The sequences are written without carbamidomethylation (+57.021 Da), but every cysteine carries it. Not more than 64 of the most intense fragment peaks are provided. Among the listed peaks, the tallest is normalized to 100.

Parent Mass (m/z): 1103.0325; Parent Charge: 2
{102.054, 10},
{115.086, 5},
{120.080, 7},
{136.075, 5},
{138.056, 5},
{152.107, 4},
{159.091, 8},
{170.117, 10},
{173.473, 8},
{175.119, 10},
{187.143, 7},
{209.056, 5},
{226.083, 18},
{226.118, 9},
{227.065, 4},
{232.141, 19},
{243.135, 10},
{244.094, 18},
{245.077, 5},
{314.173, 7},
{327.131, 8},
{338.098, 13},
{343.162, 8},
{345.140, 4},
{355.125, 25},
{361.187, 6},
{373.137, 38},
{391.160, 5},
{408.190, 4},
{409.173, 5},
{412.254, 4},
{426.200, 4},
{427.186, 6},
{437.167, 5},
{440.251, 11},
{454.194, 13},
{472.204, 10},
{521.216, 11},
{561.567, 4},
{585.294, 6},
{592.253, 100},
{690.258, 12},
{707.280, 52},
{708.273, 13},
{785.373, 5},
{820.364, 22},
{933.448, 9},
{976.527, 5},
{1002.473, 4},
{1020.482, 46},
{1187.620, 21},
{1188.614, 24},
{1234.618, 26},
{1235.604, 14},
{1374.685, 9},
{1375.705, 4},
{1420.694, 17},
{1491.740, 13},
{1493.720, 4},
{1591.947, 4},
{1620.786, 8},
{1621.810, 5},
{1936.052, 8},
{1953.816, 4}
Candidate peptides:
- ENEVLEAWK[hydroxyisobutyryl]SLLDACEGR | fairly high, 90%
Modifications: hydroxyisobutyrylation on K9 | Formula: C94H149N25O34S | Theoretical neutral mass: 2204.0419 Da | Share of listed intensity explained: 68% | Bond coverage: 16 of 17 | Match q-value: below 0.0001 | Protein: Spectrin beta chain, non-erythrocytic 1 (Sptbn1, Q62261) | Protein positions: 1886-1903
Ion assignments: 592.253 -> y5+, 707.280 -> y6+, 1020.482 -> y9+, 373.137 -> b3+, 1234.618 -> y10+, 355.125 -> b3-H2O+, 820.364 -> y7+, 232.141 -> y2+, 244.094 -> b2+, 226.083 -> b2-H2O+, 1420.694 -> y11+, 1491.740 -> y12+, 454.194 -> b4-H2O+, 690.258 -> y6-NH3+, 521.216 -> y4+, 243.135 -> int LE, 102.054 -> a1+, 472.204 -> b4+, 175.119 -> y1+, 933.448 -> y8+, 343.162 -> int NEV, 159.091 -> imm W, 1620.786 -> y13+, 314.173 -> int LEA, 585.294 -> b5+, 361.187 -> y3+, 785.373 -> b7+, 345.140 -> a3+, 1002.473 -> y9-H2O+, 227.065 -> b2-NH3+

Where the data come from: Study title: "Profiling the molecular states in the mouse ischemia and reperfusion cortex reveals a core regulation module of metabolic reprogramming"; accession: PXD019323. The origin of the sample is Mus musculus. Proteolysis was carried out with trypsin. Which instrument and fragmentation? Q Exactive Plus and HCD.